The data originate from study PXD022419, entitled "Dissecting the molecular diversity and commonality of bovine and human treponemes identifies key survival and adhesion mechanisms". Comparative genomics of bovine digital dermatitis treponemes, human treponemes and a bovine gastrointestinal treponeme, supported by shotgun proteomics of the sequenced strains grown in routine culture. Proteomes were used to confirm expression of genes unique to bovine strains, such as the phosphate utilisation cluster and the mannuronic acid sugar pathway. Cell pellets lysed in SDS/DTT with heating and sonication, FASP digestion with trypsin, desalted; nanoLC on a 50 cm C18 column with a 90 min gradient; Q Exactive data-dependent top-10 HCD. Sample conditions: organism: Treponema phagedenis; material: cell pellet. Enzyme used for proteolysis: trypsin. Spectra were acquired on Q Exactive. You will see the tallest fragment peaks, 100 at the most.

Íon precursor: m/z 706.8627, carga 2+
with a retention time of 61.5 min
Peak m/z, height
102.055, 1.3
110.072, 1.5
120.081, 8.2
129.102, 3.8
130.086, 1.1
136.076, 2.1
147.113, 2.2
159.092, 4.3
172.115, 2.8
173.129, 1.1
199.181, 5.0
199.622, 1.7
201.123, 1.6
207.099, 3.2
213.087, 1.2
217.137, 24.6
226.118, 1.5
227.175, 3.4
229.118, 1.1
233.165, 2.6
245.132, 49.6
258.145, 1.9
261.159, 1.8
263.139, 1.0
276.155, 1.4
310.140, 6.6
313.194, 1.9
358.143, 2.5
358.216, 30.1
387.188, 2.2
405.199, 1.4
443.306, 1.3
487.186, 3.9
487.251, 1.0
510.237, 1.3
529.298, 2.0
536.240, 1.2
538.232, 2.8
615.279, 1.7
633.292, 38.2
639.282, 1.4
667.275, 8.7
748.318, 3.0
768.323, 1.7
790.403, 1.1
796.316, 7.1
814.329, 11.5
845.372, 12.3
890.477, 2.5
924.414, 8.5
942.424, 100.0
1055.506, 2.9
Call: MLLIPPDPMEEK - near certain
Modified residues: none; Molecular formula: C63H105N13O19S2; Calculated monoisotopic mass: 1411.7091 Da; Mass error: +1.2 ppm; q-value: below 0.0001; Protein: Peptide chain release factor 1 (prfA, A0A0B7H235); Position in protein: 98-109; Precursor neutral mass: 1411.711 Da; Order not fixed by the main ion series: M1-L2
Ions assigned: 147.113 (y1 +K), 276.155 (y2 +E), 405.199 (y3 +E), 536.240 (y4 +M), 633.292 (y5 +P), 748.318 (y6 +D), 845.372 (y7 +P), 942.424 (y8 +P), 1055.506 (y9 +I), 245.132 (b2 +ML), 358.216 (b3 +L), 129.102 (y1-H2O), 130.086 (y1-NH3), 258.145 (y2-H2O), 387.188 (y3-H2O), 615.279 (y5-H2O), 924.414 (y8-H2O), 217.137 (a2), 199.181 (int. LL-CO), 213.087 (int. PD), 227.175 (int. LL), 310.140 (int. PPD), 358.143 (int. PME), 487.186 (int. PMEE), 538.232 (int. PPDPM), 667.275 (int. PPDPME), 102.055 (imm(E))